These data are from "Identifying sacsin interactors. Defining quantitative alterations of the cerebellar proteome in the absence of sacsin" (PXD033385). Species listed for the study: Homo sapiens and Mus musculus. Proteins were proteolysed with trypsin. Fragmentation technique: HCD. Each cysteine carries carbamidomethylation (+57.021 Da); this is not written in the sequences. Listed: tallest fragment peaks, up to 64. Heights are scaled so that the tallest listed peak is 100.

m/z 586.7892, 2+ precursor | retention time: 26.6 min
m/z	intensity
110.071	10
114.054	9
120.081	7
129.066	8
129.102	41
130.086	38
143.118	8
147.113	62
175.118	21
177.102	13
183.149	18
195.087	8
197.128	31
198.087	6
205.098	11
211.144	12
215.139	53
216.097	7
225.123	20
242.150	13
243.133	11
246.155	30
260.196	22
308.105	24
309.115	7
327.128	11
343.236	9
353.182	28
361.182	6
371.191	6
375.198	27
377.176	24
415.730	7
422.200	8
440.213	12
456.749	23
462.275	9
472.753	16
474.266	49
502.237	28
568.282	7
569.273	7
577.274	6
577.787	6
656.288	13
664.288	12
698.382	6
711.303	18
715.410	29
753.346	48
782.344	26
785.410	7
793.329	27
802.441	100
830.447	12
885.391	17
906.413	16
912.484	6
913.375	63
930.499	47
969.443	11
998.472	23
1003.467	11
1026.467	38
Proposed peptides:
1. [Acetyl]-ADNPRDAMLK [near certain, 99%]
Elemental formula: C48H81N15O17S
Calculated mass: 1171.5656 Da
Precursor mass error: -1.5 ppm
Taxon: Mus musculus
Precursor neutral mass: 1171.564 Da
Explained peaks: 147.113 -> y1, 260.196 -> y2, 462.275 -> y4, 830.447 -> y7, 415.730 -> y7^2+, 472.753 -> y8^2+, 114.054 -> b1, 711.303 -> b6, 782.344 -> b7, 913.375 -> b8, 1026.467 -> b9, 129.102 -> y1-18, 130.086 -> y1-17, 885.391 -> a8, 998.472 -> a9, 577.787 -> p-18^2+, 327.128 -> int DNP